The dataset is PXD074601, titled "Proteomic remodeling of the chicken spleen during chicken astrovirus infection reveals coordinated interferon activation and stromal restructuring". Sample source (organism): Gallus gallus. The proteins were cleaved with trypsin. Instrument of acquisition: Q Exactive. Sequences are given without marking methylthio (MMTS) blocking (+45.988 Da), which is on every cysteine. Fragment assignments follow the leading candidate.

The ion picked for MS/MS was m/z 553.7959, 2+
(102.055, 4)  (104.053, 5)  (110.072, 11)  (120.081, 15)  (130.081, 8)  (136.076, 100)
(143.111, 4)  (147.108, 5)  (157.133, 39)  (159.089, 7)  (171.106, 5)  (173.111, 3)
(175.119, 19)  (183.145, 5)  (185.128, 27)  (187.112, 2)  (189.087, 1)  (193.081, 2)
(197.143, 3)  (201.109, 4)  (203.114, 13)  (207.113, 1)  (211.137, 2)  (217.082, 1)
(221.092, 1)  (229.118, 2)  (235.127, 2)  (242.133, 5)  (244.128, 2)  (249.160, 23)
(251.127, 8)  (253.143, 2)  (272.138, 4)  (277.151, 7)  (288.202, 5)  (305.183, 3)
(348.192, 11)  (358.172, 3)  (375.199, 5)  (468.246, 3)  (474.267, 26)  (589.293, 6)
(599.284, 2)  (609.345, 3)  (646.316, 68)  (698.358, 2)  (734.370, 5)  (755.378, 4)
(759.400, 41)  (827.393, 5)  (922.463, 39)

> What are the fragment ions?
175.119  y1 +R
375.199  y3 +AE
474.267  y4 +V
589.293  y5 +D
646.316  y6 +G
759.400  y7 +L
922.463  y8 +Y
185.128  b2 +AL
348.192  b3 +Y
358.172  y3-NH3
157.133  a2
102.055  imm. E
136.076  imm. Y

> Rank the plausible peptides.
* ALYLGDVAER [99%]

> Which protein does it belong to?
Coatomer subunit alpha (COPA, H9L3L2), residues 736 to 745; number of other genes with the same peptide: 1.

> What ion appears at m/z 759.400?
You are looking at y7 at m/z 759.400, which corresponds to the last 7 residues (LGDVAER), charge 1+.

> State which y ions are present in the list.
y1, y3, y4, y5, y6, y7 and y8.

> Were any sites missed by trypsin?
Count: 0.